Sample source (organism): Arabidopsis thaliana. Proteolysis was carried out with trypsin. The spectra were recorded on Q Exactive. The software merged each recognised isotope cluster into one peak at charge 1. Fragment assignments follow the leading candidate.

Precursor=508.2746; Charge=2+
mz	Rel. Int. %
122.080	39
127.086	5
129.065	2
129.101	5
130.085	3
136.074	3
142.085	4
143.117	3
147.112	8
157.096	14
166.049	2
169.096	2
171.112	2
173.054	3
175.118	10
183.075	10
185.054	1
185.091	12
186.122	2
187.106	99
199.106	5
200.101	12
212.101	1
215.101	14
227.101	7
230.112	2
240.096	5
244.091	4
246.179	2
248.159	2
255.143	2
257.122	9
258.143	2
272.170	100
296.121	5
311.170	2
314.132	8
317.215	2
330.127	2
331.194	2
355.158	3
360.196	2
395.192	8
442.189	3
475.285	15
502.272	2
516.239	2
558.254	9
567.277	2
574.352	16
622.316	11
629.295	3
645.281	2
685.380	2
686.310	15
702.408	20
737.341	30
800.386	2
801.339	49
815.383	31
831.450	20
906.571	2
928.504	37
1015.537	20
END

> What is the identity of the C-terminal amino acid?
K, lysine.

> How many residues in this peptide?
Number of residues: 10.

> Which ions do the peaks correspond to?
129.101: y1-H2O, 130.085: y1-NH3, 147.112: y1, 157.096: a2, 185.091: b2, 212.101: internal-SAA-H2O, 230.112: internal-SAA, 246.179: y2, 258.143: internal-VSA, 296.121: b3-H2O, 314.132: b3, 317.215: y3, 355.158: internal-PEQ, 442.189: b4, 475.285: y5, 574.352: y6, 685.380: y7-NH3, 702.408: y7, 831.450: y8, 928.504: y9, 1015.537: precursor

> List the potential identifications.
SPEQVSAAVK
Match probability: 99%
Could also be: none

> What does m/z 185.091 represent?
The ion b2 gives the peak at m/z 185.091; it corresponds to the first 2 residues (SP), charge 1+.

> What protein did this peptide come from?
Clathrin heavy chain 1 (CHC1, Q0WNJ6), residues 998 to 1007; number of other genes with the same peptide: 3.